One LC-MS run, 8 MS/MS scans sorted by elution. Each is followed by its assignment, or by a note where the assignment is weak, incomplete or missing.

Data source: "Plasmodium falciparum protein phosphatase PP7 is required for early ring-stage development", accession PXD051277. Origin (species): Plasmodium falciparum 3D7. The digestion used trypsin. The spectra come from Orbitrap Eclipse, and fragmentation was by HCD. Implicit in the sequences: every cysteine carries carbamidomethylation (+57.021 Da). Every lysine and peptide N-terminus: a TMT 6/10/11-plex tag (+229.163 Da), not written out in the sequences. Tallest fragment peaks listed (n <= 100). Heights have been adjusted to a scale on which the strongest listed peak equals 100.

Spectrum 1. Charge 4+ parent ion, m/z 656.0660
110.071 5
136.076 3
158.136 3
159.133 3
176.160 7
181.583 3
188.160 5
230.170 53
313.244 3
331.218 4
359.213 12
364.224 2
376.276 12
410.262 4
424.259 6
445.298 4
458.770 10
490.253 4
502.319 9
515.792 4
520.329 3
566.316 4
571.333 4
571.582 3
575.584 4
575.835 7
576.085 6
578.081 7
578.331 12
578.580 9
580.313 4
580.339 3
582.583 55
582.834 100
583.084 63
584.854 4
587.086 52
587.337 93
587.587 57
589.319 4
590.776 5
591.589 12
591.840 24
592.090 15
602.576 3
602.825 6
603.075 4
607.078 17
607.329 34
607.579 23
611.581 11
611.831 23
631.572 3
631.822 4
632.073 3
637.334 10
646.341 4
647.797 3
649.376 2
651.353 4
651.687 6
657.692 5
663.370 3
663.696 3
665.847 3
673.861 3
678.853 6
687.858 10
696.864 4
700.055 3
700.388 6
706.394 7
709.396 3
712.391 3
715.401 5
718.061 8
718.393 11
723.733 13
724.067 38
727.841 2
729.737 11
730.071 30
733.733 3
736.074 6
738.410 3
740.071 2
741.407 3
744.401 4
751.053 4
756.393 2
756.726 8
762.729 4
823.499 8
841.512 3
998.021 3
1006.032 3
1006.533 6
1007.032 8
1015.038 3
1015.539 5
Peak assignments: 376.276: y1; 756.393: y4; 359.213: b1; 490.253: b2; 424.259: b3²⁺; 445.298: y2-H3PO4; 502.319: y3-H3PO4; 458.770: b4-H3PO4²⁺; 515.792: b5-H3PO4²⁺; 580.313: b6-H3PO4²⁺; 637.334: b7-H3PO4²⁺; 687.858: b8-H3PO4²⁺; 727.841: b8-H2O²⁺; 744.401: b9-H3PO4²⁺; 331.218: a1; 631.572: precursor-H3PO4⁴⁺; 230.170: tag ion; 631.822: precursor-H3PO4⁴⁺ isotope; 632.073: precursor-H3PO4⁴⁺ 2nd isotope
Leading candidate: EMKS[Phospho]NENTIIS[Phospho]RGS[Phospho]K
Probability correct: 75%
Runners-up: EMKS[Phospho]NENT[Phospho]IISRGS[Phospho]K, 10%; EMKS[Phospho]NENT[Phospho]IIS[Phospho]RGSK, 5%

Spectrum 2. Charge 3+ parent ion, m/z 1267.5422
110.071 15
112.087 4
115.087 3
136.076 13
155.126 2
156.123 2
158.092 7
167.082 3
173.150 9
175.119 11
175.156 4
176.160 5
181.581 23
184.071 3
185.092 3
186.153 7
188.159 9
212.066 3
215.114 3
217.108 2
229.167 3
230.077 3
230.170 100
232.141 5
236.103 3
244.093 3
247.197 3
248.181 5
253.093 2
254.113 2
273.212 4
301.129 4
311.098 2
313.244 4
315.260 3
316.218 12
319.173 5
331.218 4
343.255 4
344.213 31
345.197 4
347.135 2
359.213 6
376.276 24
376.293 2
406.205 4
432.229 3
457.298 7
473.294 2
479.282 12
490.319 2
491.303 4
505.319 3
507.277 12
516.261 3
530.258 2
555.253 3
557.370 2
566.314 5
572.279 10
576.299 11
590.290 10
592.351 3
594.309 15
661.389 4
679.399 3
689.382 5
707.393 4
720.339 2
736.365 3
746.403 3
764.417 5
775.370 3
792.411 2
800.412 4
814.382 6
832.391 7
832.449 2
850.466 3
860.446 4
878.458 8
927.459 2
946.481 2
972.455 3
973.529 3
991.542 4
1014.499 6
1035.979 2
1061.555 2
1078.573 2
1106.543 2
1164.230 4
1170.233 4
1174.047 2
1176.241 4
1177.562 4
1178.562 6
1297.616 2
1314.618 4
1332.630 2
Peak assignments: 175.119: y1; 232.141: y2; 319.173: y3; 406.205: y4; 590.290: y6; 775.370: y8; 832.391: y9; 344.213: b1; 507.277: b2; 594.309: b3; 707.393: b4; 764.417: b5; 878.458: b6; 991.542: b7; 1078.573: b8; 158.092: y1-NH3; 215.114: y2-NH3; 572.279: y6-H2O; 814.382: y9-H2O; 927.459: y10-H2O; 1014.499: y11-H3PO4; 1177.562: y12-H3PO4; 1314.618: y13-H3PO4; 576.299: b3-H2O; 689.382: b4-H2O; 746.403: b5-H2O; 860.446: b6-H2O; 973.529: b7-H2O; 1061.555: b8-NH3; 316.218: a1; 479.282: a2; 566.314: a3; 679.399: a4; 850.466: a6; 167.082: internal-PS-H2O; 185.092: internal-PS; 301.129: internal-HY; 110.071: H immonium; 112.087: R-NH3 immonium; 136.076: Y immonium; 230.170: tag ion; 1178.562: y12-H3PO4 isotope
Leading candidate: NYSLGNLST[Phospho]GT[Phospho]TSQGSTSSRHYS[Phospho]LGGQPSSSGR
Probability correct: 35%
Runners-up: NYSLGNLST[Phospho]GTT[Phospho]SQGSTSSRHYS[Phospho]LGGQPSSSGR, 35%; NYSLGNLSTGT[Phospho]T[Phospho]SQGSTSSRHYS[Phospho]LGGQPSSSGR, 15%

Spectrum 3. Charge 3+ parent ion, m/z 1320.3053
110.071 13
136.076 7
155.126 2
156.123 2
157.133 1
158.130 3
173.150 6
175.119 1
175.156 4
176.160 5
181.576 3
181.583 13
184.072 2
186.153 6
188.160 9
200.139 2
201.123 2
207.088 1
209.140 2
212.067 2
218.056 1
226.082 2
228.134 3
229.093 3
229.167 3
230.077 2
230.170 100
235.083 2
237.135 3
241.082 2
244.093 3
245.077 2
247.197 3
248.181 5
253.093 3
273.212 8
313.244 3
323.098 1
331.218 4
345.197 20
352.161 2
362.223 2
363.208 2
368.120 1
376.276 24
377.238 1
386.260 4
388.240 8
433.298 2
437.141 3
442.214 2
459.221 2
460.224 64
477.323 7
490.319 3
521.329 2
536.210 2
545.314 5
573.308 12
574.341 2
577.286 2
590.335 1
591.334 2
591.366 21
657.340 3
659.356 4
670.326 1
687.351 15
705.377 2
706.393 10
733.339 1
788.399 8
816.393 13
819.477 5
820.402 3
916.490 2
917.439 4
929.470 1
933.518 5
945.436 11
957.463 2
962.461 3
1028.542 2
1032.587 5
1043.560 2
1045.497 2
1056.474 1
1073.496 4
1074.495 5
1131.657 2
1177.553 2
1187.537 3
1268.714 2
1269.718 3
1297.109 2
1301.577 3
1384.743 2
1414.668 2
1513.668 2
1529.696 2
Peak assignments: 376.276: y1; 477.323: y2; 591.366: y3; 706.393: y4; 819.477: y5; 933.518: y6; 1032.587: y7; 1131.657: y8; 1268.714: y9; 345.197: b1; 460.224: b2; 573.308: b3; 687.351: b4; 816.393: b5; 945.436: b6; 1073.496: b7; 1187.537: b8; 1301.577: b9; 1414.668: b10; 1529.696: b11; 574.341: y3-NH3; 916.490: y6-NH3; 442.214: b2-H2O; 670.326: b4-NH3; 1056.474: b7-NH3; 1177.553: b15-H2O²⁺; 545.314: a3; 659.356: a4; 788.399: a5; 917.439: a6; 1045.497: a7; 200.139: internal-IN-CO; 209.140: internal-HV-CO; 226.082: internal-NE-H2O; 228.134: internal-IN; 229.093: internal-NN; 230.077: internal-DN; 237.135: internal-HV; 244.093: internal-NE; 245.077: internal-DE; 253.093: internal-DH; 352.161: internal-DHV; 368.120: internal-DDH; 110.071: H immonium; 136.076: Y immonium; 230.170: tag ion; 1074.495: b7 isotope; 1269.718: y9 isotope
Leading candidate: DDINEEQNNIDEIY[Phospho]KSDDHVVNLDNTK with an M+2 precursor
Probability correct: 50%
Runners-up: DDINEEQNNIDEIYKS[Phospho]DDHVVNLDNTK with an M+2 precursor, 50%

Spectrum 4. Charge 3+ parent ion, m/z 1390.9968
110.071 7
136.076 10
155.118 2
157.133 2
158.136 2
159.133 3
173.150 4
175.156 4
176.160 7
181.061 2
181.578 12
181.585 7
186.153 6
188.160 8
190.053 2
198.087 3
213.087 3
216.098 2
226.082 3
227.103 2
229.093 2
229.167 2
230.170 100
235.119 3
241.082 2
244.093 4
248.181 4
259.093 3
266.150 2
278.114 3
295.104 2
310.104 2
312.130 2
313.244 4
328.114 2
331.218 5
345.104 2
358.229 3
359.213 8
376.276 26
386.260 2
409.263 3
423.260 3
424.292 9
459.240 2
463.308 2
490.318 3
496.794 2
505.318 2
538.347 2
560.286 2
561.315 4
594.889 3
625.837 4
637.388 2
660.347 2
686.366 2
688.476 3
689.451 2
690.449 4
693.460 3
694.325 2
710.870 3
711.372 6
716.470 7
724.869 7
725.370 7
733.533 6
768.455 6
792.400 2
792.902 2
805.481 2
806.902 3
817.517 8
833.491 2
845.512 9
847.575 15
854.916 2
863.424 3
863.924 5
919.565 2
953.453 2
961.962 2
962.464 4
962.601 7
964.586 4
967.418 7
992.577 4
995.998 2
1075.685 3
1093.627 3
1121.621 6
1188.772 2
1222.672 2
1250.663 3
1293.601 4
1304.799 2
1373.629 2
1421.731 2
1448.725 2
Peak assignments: 376.276: y1; 733.533: y2; 847.575: y3; 424.292: y3²⁺; 962.601: y4; 1075.685: y5; 538.347: y5²⁺; 1188.772: y6; 594.889: y6²⁺; 359.213: b1; 716.470: b2; 845.512: b3; 423.260: b3²⁺; 992.577: b4; 496.794: b4²⁺; 1121.621: b5; 561.315: b5²⁺; 1250.663: b6; 625.837: b6²⁺; 660.347: b7-H3PO4²⁺; 1448.725: b8-H3PO4; 724.869: b8-H3PO4²⁺; 863.424: b10-H3PO4²⁺; 331.218: a1; 688.476: a2; 817.517: a3; 964.586: a4; 1093.627: a5; 1222.672: a6; 345.104: internal-NDD; 136.076: Y immonium; 230.170: tag ion; 725.370: b8-H3PO4²⁺ isotope; 863.924: b10-H3PO4²⁺ isotope
Leading candidate: EKEFEES[Phospho]EYNQS[Phospho]IYNENDDIIDNKK with an M+1 precursor
Probability correct: 45%
Runners-up: EKEFEES[Phospho]EYNQSIY[Phospho]NENDDIIDNKK with an M+1 precursor, 45%; EKEFEES[Phospho]EY[Phospho]NQSIYNENDDIIDNKK with an M+1 precursor, 5%

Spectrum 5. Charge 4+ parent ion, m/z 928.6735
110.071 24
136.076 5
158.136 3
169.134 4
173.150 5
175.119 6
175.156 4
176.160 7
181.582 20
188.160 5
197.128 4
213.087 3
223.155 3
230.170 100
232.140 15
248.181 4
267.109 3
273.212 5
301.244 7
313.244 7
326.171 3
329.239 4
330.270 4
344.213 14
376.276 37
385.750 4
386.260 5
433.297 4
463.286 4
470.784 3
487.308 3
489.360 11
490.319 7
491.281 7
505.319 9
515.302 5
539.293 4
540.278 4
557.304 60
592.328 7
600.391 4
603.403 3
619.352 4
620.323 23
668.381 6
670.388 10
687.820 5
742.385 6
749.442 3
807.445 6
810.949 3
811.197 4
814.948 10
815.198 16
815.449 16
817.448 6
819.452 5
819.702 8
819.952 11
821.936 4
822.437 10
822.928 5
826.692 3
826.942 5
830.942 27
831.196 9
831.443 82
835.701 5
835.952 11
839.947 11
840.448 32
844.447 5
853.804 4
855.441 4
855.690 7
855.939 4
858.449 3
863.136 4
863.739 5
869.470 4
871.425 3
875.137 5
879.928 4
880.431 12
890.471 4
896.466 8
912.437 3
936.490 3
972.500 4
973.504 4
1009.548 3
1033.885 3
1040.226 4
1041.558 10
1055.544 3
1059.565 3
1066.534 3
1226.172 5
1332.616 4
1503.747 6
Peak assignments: 175.119: y1; 232.140: y2; 557.304: y5; 670.388: y6; 807.445: y7; 936.490: y8; 329.239: b1; 386.260: b2; 515.302: b3; 539.293: y5-H2O; 540.278: y5-NH3; 301.244: a1; 487.308: a3; 110.071: H immonium; 230.170: tag ion
Leading candidate: VGELM[Oxidation]NKKS[Phospho]VS[Phospho]FS[Phospho]S[Phospho]EEEHIPVEGR
Probability correct: 75%

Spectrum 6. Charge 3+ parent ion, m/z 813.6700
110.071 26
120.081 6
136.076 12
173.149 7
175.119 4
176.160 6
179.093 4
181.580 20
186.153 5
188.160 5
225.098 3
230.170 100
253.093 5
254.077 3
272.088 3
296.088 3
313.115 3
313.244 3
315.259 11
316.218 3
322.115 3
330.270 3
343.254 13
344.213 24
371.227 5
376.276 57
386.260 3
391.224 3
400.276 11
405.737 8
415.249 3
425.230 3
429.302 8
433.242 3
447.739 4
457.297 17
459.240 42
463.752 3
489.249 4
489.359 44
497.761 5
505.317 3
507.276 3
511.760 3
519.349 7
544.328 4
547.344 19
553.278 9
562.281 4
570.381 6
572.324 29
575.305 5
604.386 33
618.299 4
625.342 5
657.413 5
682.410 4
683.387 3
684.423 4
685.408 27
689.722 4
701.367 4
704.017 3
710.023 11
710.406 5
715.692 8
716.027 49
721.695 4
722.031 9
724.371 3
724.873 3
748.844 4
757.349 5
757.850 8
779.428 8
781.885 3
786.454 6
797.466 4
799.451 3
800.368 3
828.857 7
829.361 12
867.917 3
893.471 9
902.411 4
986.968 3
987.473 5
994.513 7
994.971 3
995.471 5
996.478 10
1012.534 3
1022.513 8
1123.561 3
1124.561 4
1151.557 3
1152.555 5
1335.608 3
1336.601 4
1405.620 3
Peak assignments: 376.276: y1; 489.359: y2; 604.386: y3; 371.227: y4²⁺; 343.254: b1; 400.276: b2; 547.344: b3; 710.406: b4; 405.737: y5-H3PO4²⁺; 779.428: b5-H3PO4; 893.471: b6-H3PO4; 1022.513: b7-H3PO4; 1151.557: b8-H3PO4; 315.259: a1; 519.349: a3; 682.410: a4; 110.071: H immonium; 120.081: F immonium; 136.076: Y immonium; 230.170: tag ion
Leading candidate: LGFYS[Phospho]NEES[Phospho]DS[Phospho]HDIK
Probability correct: 98%
PTMs: phosphorylation on S5, phosphorylation on S9 and phosphorylation on S11; Theoretical neutral mass: 2437.9887 Da

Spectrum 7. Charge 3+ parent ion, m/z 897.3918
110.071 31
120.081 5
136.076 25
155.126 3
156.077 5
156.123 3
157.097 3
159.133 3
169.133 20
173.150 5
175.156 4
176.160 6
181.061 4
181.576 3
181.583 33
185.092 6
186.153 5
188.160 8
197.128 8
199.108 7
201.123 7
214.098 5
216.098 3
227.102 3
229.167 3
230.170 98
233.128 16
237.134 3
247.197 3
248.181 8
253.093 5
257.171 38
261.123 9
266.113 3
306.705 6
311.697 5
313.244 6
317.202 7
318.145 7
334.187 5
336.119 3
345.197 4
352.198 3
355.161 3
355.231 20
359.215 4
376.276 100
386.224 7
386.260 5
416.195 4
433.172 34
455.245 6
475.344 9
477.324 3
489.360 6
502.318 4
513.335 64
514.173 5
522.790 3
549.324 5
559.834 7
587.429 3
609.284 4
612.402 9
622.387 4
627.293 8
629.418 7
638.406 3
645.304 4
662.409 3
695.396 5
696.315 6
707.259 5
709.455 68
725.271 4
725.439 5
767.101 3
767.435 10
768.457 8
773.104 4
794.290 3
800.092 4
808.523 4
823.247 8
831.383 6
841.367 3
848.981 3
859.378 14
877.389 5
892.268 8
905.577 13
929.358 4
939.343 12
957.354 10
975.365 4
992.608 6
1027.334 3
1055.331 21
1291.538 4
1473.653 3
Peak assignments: 376.276: y1; 513.335: y2; 257.171: y2²⁺; 612.402: y3; 306.705: y3²⁺; 709.455: y4; 355.231: y4²⁺; 808.523: y5; 905.577: y6; 992.608: y7; 317.202: b1; 823.247: b5; 386.224: b2-H3PO4; 725.271: b5-H3PO4; 892.268: b6-H3PO4; 1055.331: b7-H3PO4; 157.097: internal-SP-CO; 169.133: internal-PV-CO; 185.092: internal-SP; 197.128: internal-PV; 201.123: internal-IS; 233.128: internal-YP-CO; 237.134: internal-VH; 261.123: internal-YP; 318.145: internal-PYG; 334.187: internal-PVH; 336.119: internal-YGD; 433.172: internal-PYGD; 110.071: H immonium; 136.076: Y immonium; 230.170: tag ion
Leading candidate: SS[Phospho]S[Phospho]GDS[Phospho]YPYGDISPVPVHK
Probability correct: 50%
Runners-up: SS[Phospho]S[Phospho]GDSYPY[Phospho]GDISPVPVHK, 40%

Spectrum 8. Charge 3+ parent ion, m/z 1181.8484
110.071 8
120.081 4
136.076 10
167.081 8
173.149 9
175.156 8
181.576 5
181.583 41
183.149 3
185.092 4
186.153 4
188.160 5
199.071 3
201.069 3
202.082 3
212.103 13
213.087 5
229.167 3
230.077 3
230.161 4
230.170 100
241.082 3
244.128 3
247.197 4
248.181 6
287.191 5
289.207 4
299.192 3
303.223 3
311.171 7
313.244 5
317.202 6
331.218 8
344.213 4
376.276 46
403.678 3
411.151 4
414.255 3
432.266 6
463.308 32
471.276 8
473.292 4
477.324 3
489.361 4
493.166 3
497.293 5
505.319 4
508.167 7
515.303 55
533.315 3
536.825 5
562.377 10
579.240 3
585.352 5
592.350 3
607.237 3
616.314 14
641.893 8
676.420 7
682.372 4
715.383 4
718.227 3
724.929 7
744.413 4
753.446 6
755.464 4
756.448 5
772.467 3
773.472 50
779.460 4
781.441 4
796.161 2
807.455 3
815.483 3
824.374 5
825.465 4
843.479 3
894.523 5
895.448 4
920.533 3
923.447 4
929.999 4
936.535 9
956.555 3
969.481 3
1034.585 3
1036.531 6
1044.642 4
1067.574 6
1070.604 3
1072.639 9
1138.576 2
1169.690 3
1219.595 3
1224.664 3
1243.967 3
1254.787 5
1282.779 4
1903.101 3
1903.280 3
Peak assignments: 376.276: y1; 463.308: y2; 562.377: y3; 676.420: y4; 773.472: y5; 936.535: y6; 1067.574: y7; 331.218: b1; 432.266: b2; 824.374: b5; 923.447: b6; 1036.531: b7; 755.464: y5-H2O; 756.448: y5-NH3; 414.255: b2-H2O; 515.303: b3-H3PO4; 825.465: b6-H3PO4; 1219.595: b9-H3PO4; 303.223: a1; 895.448: a6; 311.171: internal-PNV; 136.076: Y immonium; 230.170: tag ion
Leading candidate: TTT[Phospho]PNVINS[Phospho]ISM[Oxidation]ES[Phospho]MNDGVMYPNVSK
Probability correct: 35%
Runners-up: TTT[Phospho]PNVINS[Phospho]IS[Phospho]M[Oxidation]ESMNDGVMYPNVSK, 25%; TTTPNVINS[Phospho]IS[Phospho]M[Oxidation]ES[Phospho]MNDGVMYPNVSK, 10%; TTTPNVINS[Phospho]IS[Phospho]MES[Phospho]M[Oxidation]NDGVMYPNVSK, 10%